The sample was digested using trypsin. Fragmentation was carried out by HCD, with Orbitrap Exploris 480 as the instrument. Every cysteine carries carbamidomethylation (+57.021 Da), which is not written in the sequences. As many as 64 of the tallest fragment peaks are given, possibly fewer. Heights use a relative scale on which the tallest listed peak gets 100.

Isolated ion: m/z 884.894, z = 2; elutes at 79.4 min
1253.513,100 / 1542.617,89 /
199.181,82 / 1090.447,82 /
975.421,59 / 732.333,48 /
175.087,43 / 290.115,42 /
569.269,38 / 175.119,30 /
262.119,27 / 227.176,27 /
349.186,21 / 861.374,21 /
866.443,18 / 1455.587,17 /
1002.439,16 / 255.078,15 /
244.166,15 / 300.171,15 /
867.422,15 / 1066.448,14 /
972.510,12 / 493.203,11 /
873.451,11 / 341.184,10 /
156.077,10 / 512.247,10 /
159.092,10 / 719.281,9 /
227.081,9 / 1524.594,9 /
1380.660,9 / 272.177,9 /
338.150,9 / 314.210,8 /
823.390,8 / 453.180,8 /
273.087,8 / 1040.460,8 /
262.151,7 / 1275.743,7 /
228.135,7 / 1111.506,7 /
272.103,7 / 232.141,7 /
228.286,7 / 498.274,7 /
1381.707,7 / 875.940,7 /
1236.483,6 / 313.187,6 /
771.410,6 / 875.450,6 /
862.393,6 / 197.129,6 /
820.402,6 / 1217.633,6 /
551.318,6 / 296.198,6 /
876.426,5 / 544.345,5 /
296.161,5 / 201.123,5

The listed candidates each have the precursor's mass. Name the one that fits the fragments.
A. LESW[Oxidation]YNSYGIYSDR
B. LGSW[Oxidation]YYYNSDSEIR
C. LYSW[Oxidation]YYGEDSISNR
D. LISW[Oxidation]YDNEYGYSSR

Choose D, LISW[Oxidation]YDNEYGYSSR. Series b and y, matched ions: 1 for A, 1 for B, 2 for C and 14 for D.

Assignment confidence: fairly confident, 90%
Fragment annotation:
ion	m/z
immonium W	159.092
y1	175.119
a2	199.181
int(IS)	201.123
b2	227.176
int(SW[Oxidation]-CO)	262.119
y2	262.151
int(SW[Oxidation]-H2O)	272.103
int(SW[Oxidation])	290.115
b3-H2O	296.198
b3	314.210
y3	349.186
int(SW[Oxidation]Y)	453.180
b4-H2O	498.274
y4	512.247
y5	569.269
y6	732.333
y7	861.374
y8	975.421
y9	1090.447
y10-NH3	1236.483
y10	1253.513
y11	1455.587
y12-H2O	1524.594
y12	1542.617